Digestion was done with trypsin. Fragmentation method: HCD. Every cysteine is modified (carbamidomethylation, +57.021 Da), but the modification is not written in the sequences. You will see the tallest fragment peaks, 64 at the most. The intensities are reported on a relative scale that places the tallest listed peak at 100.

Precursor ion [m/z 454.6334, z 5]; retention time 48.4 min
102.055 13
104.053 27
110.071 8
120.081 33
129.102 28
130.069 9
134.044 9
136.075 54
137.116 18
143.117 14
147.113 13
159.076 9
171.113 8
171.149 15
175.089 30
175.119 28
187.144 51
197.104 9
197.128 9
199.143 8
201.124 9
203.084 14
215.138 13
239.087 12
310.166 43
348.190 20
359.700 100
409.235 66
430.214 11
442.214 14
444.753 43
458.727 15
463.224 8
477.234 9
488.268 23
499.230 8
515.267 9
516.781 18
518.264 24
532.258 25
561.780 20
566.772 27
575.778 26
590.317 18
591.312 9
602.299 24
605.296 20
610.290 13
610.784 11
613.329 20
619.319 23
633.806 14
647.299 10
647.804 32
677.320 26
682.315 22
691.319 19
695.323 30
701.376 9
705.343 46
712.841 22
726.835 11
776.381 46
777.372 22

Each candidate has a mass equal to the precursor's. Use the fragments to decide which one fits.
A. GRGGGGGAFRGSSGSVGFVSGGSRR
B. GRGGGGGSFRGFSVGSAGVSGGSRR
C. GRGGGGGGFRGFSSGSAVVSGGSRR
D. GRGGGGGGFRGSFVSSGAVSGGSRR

C: GRGGGGGGFRGFSSGSAVVSGGSRR.

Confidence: 0.99
Fragment ions: 120.081 imm F, 143.117 int(AV-CO), 159.076 int(SA), 171.113 int(AV), 171.149 int(VV-CO), 175.119 y1, 197.104 b2-NH3, 199.143 int(VV), 310.166 y6++, 359.700 y7++, 409.235 y8++, 430.214 b10++, 442.214 b6, 444.753 y9++, 458.727 b11++, 488.268 y10++, 499.230 b7, 515.267 y5-NH3, 516.781 y11++, 532.258 b12++, 566.772 b13-H2O++, 575.778 b13++, 602.299 y6-NH3, 610.290 b14-H2O++, 610.784 b14-NH3++, 619.319 y6, 647.804 b15++, 682.315 b16-H2O++, 691.319 b16++, 701.376 y7-NH3, 726.835 b17++, 776.381 b18++